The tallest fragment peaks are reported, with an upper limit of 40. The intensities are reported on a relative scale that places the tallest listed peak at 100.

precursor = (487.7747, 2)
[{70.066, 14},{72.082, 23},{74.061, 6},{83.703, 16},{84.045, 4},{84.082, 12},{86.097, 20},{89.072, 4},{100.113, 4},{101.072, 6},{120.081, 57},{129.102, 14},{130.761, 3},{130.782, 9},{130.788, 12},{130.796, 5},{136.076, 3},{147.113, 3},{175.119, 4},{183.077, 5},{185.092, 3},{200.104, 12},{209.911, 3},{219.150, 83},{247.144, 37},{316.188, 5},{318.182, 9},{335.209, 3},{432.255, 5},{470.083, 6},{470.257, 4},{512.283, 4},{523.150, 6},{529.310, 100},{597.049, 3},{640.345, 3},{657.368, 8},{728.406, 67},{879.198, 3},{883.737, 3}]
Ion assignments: 529.31 y5+; 219.15 a2+; 728.41 y7+; 120.08 F immonium; 247.14 b2+; 72.08 V immonium; 86.10 L/I immonium; 70.07 P immonium; 200.10 AQ internal; 318.18 b3+; 657.37 y6+; 101.07 Q immonium; 432.26 y4+; 512.28 y5-NH3+; 84.05 Q-NH3 immonium; 175.12 y1+; 640.35 y6-NH3+
Putative IDs: {"FVAQPGLSR": "99%"}
Precursor mass error: +0.3 ppm
Matched intensity: 77%
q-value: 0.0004
Observed mass: 973.535 Da

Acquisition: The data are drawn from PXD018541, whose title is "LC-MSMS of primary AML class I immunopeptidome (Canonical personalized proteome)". Species sampled: Homo sapiens. No digest: the peptides were measured without adding a protease. Mass spectrometer used: Q Exactive HF.